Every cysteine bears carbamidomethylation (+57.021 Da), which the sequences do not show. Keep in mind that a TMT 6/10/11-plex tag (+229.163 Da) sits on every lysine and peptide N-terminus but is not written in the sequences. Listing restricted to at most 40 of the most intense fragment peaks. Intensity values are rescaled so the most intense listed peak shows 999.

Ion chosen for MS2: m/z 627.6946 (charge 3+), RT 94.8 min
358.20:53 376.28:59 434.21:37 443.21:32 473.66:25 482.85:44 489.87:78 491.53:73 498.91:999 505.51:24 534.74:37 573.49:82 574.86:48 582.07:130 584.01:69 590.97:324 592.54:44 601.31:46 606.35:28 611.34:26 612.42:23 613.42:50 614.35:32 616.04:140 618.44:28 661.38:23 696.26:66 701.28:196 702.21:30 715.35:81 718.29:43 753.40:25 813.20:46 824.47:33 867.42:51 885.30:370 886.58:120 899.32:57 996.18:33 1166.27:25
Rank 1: SPSLSPSPPSPLEK
P(correct): 99%
Alternative assignments: none in contention
Modifications: only the fixed ones
Formula: C79[13C]8H143N17[15N]2O26
Error: -2.2 ppm
Protein match: Microtubule-associated protein 1B (MAP1B, P46821)
Residues: 1256-1269
Residues the ladder does not order: S1-S5, P6-S7, P9-S10, L12-E13
Interpreted peaks: y1 at 376.28, b7-H2O²⁺ at 434.21, b7²⁺ at 443.21, y7²⁺ at 498.91, y9-H2O²⁺ or y9-NH3²⁺ at 582.07, y9²⁺ at 590.97, y3-NH3 at 601.31, y3 at 618.44, b5 at 701.28, b5+i at 702.21, y4 at 715.35, b13²⁺ at 753.40, b7-H2O at 867.42, b7 at 885.30, y6 at 899.32

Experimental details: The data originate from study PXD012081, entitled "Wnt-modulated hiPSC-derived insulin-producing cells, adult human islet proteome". Species: Homo sapiens. Conditions of this sample: run type: fraction series; material: hiPSC-derived pancreatic endocrine cells and adult pancreatic islets (mixed in TMT pool); extract: basic pH reversed-phase peptide fraction. Proteins were digested with trypsin. Acquisition details: instrument Orbitrap Fusion, fragmentation CID. Fragment masses are of low resolution, good to about 0.5 m/z.